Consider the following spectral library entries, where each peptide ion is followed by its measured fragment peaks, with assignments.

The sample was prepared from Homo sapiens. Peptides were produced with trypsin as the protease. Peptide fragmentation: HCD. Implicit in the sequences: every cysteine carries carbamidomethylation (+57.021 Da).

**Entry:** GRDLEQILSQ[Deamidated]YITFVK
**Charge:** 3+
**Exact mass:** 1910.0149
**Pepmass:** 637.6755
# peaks
699.338[1000] (b6) | 812.423[750] (b7) | 986.518[566] (y8) | 120.081[449] (immonium F) | 571.282[389] (b5) | 784.427[361] (a7) | 730.385[336] | 494.298[303] (y4) | 136.075[303] (immonium Y) | 129.102[245] (y1-H2O)
1099.602[218] (y9) | 770.439[210] (y6) | 147.113[197] (y1) | 607.379[165] (y5) | 249.123[161] (internal TF) | 325.186[154] | 199.180[152] (internal IL-CO) | 175.118[148] | 350.174[144] (b6 2+) | 183.149[143]
899.489[142] (y7) | 380.144[142] (internal SQ[Deamidated]Y) | 233.164[141] | 393.248[133] (y3) | 221.128[129] (internal TF-CO) | 254.149[123] | 925.502[120] (b8) | 669.444[118] | 246.181[115] (y2) | 671.346[115] (a6)
668.442[115] | 173.128[113] (internal LS-CO) | 442.242[112] (b4) | 285.154[110] | 201.123[110] (internal LS) | 228.134[109] | 344.196[108] (internal ITF-H2O) | 141.066[106] | 197.128[105] (y3 2+) | 1141.586[104] (b10)
406.715[102] (b7 2+) | 588.302[101] | 211.143[100] | 994.523[97] (b9-H2O) | 130.086[97] (y1-NH3) | 362.206[95] (internal ITF) | 917.569[74] | 189.086[59] (internal SQ[Deamidated]-CO) | 123.080[59] | 1021.518[59]
242.149[55] (internal QI) | 227.101[55] | 879.432[54] | 950.466[53] | 619.343[50] | 159.091[50] | 215.138[49] (internal IT) | 227.174[49] (internal IL) | 311.080[48] | 705.346[46]
329.156[45] (b3) | 392.717[45] | 836.434[44] | 183.113[44] (internal LS-H2O) | 157.133[44] | 723.340[44] | 1120.595[44] | 1045.607[43] | 835.464[42] | 553.273[42] (b5-H2O)
171.113[41] | 327.207[41] | 384.203[40] | 397.712[40] (b7-H2O 2+) | 816.517[40] | 672.335[39] | 261.158[39] | 622.351[39] | 719.420[38] | 525.269[38] (internal YITF)
643.328[38] | 249.158[37] | 619.895[37] | 1077.531[36] | 169.134[36] | 897.509[35] (a8) | 288.201[35] | 217.082[35] (internal SQ[Deamidated]) | 918.538[34] | 1046.633[34]
818.430[33] | 832.443[33] | 509.274[33] | 1351.068[33] | 401.284[33] | 642.324[32] | 187.144[32] (internal IT-CO) | 491.265[32] | 143.118[32] | 288.131[31]
//
Assignment confidence: 99%

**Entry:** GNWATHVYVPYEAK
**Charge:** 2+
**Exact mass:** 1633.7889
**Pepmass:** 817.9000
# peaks
607.307[1000] (y5) | 899.505[827] | 129.102[729] (y1-H2O) | 1028.487[572] (b9) | 147.112[536] (y1) | 159.091[522] (immonium W) | 869.436[506] (y7) | 665.767[487] | 218.149[476] (y2) | 766.362[445] (b7)
929.419[403] (b8) | 737.373[324] | 1105.558[319] (y9) | 390.165[293] (internal PYE) | 136.075[287] (immonium Y) | 130.086[276] (y1-NH3) | 175.118[271] | 968.504[256] (y8) | 1206.608[246] (y10) | 1224.725[225]
228.133[215] | 667.291[213] (b6) | 329.179[209] (y3-H2O) | 233.128[187] (internal PY-CO) | 706.375[185] (y6) | 633.871[179] | 809.390[173] (precursor-NH3 2+) | 261.122[172] (internal PY) | 120.081[171] | 358.147[166] (b3)
239.113[166] (internal TH) | 341.219[156] | 589.301[105] (y5-H2O) | 808.374[99] | 199.180[99] | 1039.613[94] | 461.200[93] (internal PYEA) | 539.296[92] | 155.081[91] | 251.150[90]
1106.577[89] | 244.164[87] | 216.097[85] | 880.411[85] | 1011.462[83] (b9-NH3) | 288.201[82] | 211.143[81] | 338.181[81] (internal THV) | 553.289[78] (y9 2+) | 911.494[76]
808.891[75] (precursor-H2O 2+) | 347.190[74] (y3) | 1225.763[74] | 260.195[74] | 799.871[70] | 621.281[69] | 441.235[68] | 633.767[68] | 258.144[66] | 201.123[65] (y2-NH3)
520.311[65] | 499.264[65] (internal HVYV) | 1098.516[64] | 186.123[64] | 596.291[64] | 623.796[63] | 600.310[63] | 223.155[63] | 200.139[62] (y2-H2O) | 130.065[62]
1080.551[61] | 1142.569[61] | 1330.949[60] | 800.467[60] | 400.214[59] | 175.086[58] | 226.154[58] | 540.306[58] | 382.206[56] | 141.102[55]
440.232[53] | 215.139[53] | 287.136[53] | 324.161[52] | 521.223[50] | 369.399[50] | 183.149[50] | 169.097[50] | 197.128[49] (internal VP) | 400.968[49]
611.299[49] | 237.133[47] (internal HV) | 171.112[47] | 157.097[47] | 361.685[47] | 526.206[46] | 195.089[46] | 214.118[45] | 301.186[43] | 217.134[43]
//
Assignment confidence: 99%